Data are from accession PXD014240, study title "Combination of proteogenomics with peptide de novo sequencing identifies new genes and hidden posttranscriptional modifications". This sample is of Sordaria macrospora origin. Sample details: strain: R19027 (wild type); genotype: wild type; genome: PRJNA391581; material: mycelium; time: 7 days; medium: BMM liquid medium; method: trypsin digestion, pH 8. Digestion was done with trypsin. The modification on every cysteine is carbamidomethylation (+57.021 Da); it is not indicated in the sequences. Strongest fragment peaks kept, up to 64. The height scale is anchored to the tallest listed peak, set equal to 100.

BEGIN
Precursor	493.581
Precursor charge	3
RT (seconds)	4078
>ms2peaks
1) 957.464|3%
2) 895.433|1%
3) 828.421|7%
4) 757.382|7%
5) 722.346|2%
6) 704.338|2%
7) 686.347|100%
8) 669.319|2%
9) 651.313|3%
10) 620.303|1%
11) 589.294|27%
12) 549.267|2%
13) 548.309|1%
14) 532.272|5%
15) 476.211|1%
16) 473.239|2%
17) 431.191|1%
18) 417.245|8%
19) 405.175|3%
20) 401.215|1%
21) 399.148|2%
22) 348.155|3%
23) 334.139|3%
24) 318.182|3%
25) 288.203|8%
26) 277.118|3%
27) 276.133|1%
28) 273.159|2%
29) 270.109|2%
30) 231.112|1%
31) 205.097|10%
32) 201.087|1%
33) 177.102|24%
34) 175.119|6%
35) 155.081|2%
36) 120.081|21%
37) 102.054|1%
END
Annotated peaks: 175.119 y1, 288.203 y2, 417.245 y3, 532.272 y4, 589.294 y5, 686.347 y6, 757.382 y7, 828.421 y8, 957.464 y9, 205.097 b2, 318.182 b3, 651.313 b6, 722.346 b7, 669.319 y6-NH3, 704.338 b7-H2O, 177.102 a2, 155.081 int. PG, 201.087 int. EA, 270.109 int. PGD, 277.118 int. FE, 334.139 int. GFE, 348.155 int. FEA, 399.148 int. PGDE, 405.175 int. GFEA, 102.054 imm E, 120.081 imm F
Likeliest peptide: GFLGFEAAPGDELR
Assignment confidence: 99%
Elemental formula: C67H99N17O21; Calculated mass: 1477.7201 Da; Share of listed intensity explained: 94%; Cleavages seen: 11 of 13; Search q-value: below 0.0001; Species: Sordaria macrospora; Order not fixed by the main ion series: G1-F2, G4-F5